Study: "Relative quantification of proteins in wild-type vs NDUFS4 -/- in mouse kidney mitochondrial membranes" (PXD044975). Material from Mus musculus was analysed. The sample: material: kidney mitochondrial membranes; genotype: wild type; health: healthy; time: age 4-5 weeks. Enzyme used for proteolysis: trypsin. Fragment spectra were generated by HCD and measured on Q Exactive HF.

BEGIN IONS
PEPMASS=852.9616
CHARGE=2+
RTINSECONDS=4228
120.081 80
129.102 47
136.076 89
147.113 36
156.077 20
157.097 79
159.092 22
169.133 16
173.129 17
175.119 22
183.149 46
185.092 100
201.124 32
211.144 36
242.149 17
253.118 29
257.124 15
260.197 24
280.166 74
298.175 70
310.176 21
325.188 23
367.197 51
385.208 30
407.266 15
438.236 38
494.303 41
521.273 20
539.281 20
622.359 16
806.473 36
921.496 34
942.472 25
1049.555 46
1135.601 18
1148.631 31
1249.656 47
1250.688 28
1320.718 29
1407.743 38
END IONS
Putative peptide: SPLSATVQDALQSFLK [99%]
Mods: none | Calculated monoisotopic mass: 1703.9094 Da | Intensity explained: 76% | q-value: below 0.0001 | Source protein: Regulator of microtubule dynamics protein 3 (Rmdn3, Q3UJU9) | Precursor neutral mass: 1703.909 Da | Peptide ends: one end was not made by the enzyme
Ions assigned: 147.11 = y1+ | 260.20 = y2+ | 407.27 = y3+ | 494.30 = y4+ | 622.36 = y5+ | 806.47 = y7+ | 921.50 = y8+ | 1049.56 = y9+ | 1148.63 = y10+ | 1249.66 = y11+ | 1320.72 = y12+ | 1407.74 = y13+ | 185.09 = b2+ | 298.18 = b3+ | 385.21 = b4+ | 129.10 = y1-H2O+ | 280.17 = b3-H2O+ | 367.20 = b4-H2O+ | 438.24 = b5-H2O+ | 539.28 = b6-H2O+ | 157.10 = a2+ | 173.13 = int. LS-CO | 183.15 = int. PL-CO | 201.12 = int. LS | 211.14 = int. PL | 242.15 = int. LQ | 120.08 = immonium F